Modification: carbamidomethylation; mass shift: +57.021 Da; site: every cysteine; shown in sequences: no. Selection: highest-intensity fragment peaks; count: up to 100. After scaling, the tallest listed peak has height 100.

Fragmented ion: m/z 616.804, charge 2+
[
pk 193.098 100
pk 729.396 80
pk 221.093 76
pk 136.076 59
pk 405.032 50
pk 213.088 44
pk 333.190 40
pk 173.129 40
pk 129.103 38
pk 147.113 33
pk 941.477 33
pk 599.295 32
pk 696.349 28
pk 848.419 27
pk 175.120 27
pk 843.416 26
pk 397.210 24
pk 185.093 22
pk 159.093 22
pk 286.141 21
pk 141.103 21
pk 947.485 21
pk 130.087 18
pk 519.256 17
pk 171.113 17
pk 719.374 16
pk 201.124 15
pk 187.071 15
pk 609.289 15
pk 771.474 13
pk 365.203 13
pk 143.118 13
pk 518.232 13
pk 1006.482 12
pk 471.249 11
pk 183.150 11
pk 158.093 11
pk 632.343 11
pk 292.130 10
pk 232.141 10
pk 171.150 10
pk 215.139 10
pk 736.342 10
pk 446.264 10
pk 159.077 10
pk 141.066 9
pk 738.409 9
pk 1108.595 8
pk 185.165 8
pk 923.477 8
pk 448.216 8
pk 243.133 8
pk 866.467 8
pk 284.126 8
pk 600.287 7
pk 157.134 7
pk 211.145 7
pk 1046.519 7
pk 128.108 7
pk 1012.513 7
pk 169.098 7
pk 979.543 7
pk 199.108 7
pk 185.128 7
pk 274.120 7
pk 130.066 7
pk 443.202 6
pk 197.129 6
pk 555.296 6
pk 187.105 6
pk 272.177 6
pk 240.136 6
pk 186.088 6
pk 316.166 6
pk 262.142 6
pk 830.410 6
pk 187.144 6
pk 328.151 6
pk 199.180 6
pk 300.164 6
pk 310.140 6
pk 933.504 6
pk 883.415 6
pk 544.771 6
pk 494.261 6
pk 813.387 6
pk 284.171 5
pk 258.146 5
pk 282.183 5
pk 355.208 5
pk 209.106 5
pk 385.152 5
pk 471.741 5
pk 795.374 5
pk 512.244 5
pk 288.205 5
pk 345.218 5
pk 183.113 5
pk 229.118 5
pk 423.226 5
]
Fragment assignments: 129.10 -> y1-H2O, 130.09 -> y1-NH3, 136.08 -> immonium Y, 147.11 -> y1, 159.09 -> immonium W, 193.10 -> a2, 221.09 -> b2, 274.12 -> b3-H2O, 282.18 -> int. PIA, 284.13 -> int. APD, 292.13 -> b3, 310.14 -> int. PDP, 316.17 -> y2-NH3, 333.19 -> y2, 365.20 -> y6(2+), 397.21 -> int. DPIA, 423.23 -> int. PDPI, 448.22 -> y3, 494.26 -> int. PDPIA, 519.26 -> y4, 609.29 -> int. PDPIAD, 632.34 -> y5, 729.40 -> y6, 941.48 -> y8, 1012.51 -> y9
Candidate peptides:
* GYAPDPIADWK, confident, 99%
Elemental formula: C58H81N13O17 | Share of listed intensity explained: 43%

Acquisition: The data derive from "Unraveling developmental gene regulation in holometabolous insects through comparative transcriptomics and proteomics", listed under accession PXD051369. Sample source (organism): Bombyx mori. The sample: material: whole animal; time: pupa, day 3 post-pupation; stage: pupa. Protein cleavage by trypsin. The instrument in this experiment was Orbitrap Exploris 480; ions were fragmented by HCD.